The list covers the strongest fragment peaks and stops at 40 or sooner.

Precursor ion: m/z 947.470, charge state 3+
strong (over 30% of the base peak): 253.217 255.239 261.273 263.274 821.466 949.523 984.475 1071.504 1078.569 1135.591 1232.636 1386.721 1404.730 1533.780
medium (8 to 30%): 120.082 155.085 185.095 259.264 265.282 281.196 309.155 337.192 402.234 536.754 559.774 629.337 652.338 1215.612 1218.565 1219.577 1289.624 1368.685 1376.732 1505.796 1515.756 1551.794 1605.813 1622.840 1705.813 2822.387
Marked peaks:
ion	m/z
b7	1078.569
y8	984.475
b8	1135.591
b11-H2O	1386.721
b11	1404.730
b12-H2O	1533.780
y9	1071.504
b6	949.523
b5	821.466
b9	1232.636
imm F	120.082
y11	1289.624
b13	1622.840
b12	1551.794
a11	1376.732
b13-NH3	1605.813
y15	1705.813
b9-NH3	1215.612
y10	1218.565
y5	629.337
Best hit: [TMTpro]-LTSTNQEGPATFAFSPEEQQTPR (99%)
Molecular formula: C117[13C]7H191N31[15N]2O43
Calculated mass: 2839.3949 Da
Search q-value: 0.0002
Order not fixed by the main ion series: L1-N5, A10-T11, P16-E18, Q19-R23

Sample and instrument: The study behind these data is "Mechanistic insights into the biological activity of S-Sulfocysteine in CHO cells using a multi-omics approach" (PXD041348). Source species: Cricetulus griseus. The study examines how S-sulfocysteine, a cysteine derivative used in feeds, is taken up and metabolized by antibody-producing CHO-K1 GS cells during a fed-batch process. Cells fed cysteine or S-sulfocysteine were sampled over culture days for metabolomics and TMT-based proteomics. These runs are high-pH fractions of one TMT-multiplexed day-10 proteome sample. Recorded for this sample: run type: fraction series; strain: CHO-K1 GS; material: cells; extract: tryptic peptides, high pH reversed-phase fraction; fraction: fraction 2. The sample was digested using trypsin. Run on timsTOF Pro.